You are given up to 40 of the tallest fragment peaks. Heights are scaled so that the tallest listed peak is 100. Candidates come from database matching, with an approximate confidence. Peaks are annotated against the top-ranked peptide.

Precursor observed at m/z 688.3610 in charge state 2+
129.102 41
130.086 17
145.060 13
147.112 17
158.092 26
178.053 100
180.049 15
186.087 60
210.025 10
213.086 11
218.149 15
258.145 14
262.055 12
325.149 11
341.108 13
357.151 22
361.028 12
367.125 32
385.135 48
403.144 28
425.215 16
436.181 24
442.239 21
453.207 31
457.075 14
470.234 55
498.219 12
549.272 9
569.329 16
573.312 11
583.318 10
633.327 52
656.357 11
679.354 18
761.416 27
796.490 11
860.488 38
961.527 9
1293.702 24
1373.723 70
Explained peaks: 147.112 = y1, 633.327 = y5, 761.416 = y6, 860.488 = y7, 573.312 = y9²⁺, 403.144 = b3, 129.102 = y1-H2O, 130.086 = y1-NH3, 258.145 = y2-H2O, 569.329 = y5-CH4SO, 796.490 = y7-CH4SO, 213.086 = b2-H2O, 385.135 = b3-H2O, 498.219 = b4-H2O, 656.357 = precursor-CH4SO²⁺, 679.354 = precursor-H2O²⁺
Peptide candidates:
* ETD(+57.02)IVKPLM(+15.99)EK [0.75]
* another sequence or form [0.25]

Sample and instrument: organism=Flavobacterium johnsoniae. Sample details: strain: CJ1827 (streptomycin-resistant derivative of ATCC 17061); material: cell lysate; medium: Casitone Yeast Extract (CYE); extract: anti-GFP co-immunoprecipitation after DSSO cross-linking. For digestion, trypsin was used. Mass spectrometer used: Q Exactive Plus. Multiply charged fragments may be listed at their singly charged m/z, since the data were charge-deconvoluted.